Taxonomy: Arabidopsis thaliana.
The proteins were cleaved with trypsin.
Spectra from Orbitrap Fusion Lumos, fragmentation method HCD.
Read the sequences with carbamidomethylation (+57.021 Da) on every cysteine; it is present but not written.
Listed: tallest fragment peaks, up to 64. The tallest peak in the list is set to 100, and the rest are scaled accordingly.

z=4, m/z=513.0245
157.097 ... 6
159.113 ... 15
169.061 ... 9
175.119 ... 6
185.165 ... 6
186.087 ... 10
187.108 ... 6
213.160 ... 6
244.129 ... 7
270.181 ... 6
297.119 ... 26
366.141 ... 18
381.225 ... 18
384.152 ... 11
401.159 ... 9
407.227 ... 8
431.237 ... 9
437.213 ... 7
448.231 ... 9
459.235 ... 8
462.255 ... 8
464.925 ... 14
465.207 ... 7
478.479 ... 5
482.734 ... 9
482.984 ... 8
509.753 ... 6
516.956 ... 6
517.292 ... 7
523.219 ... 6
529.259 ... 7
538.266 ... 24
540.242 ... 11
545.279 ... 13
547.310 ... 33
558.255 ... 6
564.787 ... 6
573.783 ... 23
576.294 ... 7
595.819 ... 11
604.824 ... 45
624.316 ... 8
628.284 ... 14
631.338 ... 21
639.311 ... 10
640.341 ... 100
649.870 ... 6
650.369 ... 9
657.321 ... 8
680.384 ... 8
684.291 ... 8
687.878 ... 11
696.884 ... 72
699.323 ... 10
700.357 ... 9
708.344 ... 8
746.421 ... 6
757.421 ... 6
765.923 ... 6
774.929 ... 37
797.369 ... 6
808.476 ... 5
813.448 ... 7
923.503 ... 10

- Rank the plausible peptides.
  EGQSVGVIADGIDKNGKPHK - confident

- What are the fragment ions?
  381.225 is y3; 680.384 is y6; 808.476 is y7; 923.503 is y8; 462.255 is y8++; 547.310 is y10++; 604.824 is y11++; 640.341 is y12++; 696.884 is y13++; 464.925 is y13+++; 746.421 is y14++; 774.929 is y15++; 516.956 is y15+++; 558.255 is b6; 657.321 is b7; 595.819 is y11-H2O++; 631.338 is y12-H2O++; 687.878 is y13-H2O++; 765.923 is y15-H2O++; 169.061 is b2-H2O; 297.119 is b3-H2O; 384.152 is b4-H2O; 540.242 is b6-H2O; 639.311 is b7-H2O; 157.097 is internal VG; 159.113 is internal SV-CO; 185.165 is internal VI-CO; 186.087 is internal GQ; 187.108 is internal SV; 213.160 is internal VI; 244.129 is internal DK; 270.181 is internal GVI; 517.292 is y15+++ 13C

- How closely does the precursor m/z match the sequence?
  The computed m/z is 513.0235; the error is therefore +1.9 ppm.

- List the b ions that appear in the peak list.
  b6 and b7.

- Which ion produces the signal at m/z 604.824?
  The signal at m/z 604.824 is annotated y11++: the last 11 residues (DGIDKNGKPHK), charge 2+.